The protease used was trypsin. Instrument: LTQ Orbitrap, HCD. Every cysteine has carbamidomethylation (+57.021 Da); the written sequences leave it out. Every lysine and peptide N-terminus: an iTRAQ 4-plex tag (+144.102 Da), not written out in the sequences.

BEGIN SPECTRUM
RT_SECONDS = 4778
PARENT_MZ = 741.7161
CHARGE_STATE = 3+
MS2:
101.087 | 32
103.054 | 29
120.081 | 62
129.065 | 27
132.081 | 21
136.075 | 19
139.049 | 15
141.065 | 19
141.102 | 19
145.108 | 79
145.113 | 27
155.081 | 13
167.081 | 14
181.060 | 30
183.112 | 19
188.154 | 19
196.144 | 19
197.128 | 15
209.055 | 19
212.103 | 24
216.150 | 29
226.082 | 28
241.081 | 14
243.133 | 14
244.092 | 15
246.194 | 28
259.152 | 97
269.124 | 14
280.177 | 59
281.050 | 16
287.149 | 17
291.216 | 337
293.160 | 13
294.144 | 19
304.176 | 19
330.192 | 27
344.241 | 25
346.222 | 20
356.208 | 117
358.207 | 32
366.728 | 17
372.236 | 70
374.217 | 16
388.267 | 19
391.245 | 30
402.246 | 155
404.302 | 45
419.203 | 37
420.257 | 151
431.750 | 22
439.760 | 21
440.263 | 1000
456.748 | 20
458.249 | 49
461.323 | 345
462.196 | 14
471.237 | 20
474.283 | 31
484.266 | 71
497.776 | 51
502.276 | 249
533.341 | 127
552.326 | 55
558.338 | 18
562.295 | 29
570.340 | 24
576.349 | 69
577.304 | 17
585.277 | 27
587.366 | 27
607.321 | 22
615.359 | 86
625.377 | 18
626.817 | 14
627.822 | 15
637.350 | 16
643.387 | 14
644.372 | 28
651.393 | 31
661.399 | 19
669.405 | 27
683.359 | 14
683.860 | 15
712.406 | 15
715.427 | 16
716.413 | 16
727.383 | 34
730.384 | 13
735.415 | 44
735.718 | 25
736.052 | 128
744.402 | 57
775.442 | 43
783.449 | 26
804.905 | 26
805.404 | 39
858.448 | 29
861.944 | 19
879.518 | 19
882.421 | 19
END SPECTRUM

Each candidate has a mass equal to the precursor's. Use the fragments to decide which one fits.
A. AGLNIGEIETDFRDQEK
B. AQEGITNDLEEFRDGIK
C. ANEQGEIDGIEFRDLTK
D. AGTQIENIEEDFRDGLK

Best fit: D

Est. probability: 0.99
Peak labels:
immonium F	120.081
tag ion	145.108
a1	188.154
b1	216.150
int EN-H2O	226.082
int IE	243.133
int EN	244.092
y1	291.216
int FR	304.176
a3	346.222
b3-H2O	356.208
y5^2+	366.728
b3	374.217
y2	404.302
int DFR	419.203
y6-NH3^2+	431.750
y6^2+	440.263
y3	461.323
a4	474.283
b4-H2O	484.266
y7^2+	497.776
b4	502.276
y4-H2O	558.338
y8^2+	562.295
y4	576.349
a5	587.366
b5	615.359
y9^2+	626.817
y10^2+	683.359
y10^2+ isotope	683.860
y5-NH3	715.427
a6	716.413
b6-NH3	727.383
precursor-H2O^3+	735.718
precursor-NH3^3+	736.052
b6	744.402
y12^2+	804.905
y12^2+ isotope	805.404
b7	858.448
y6	879.518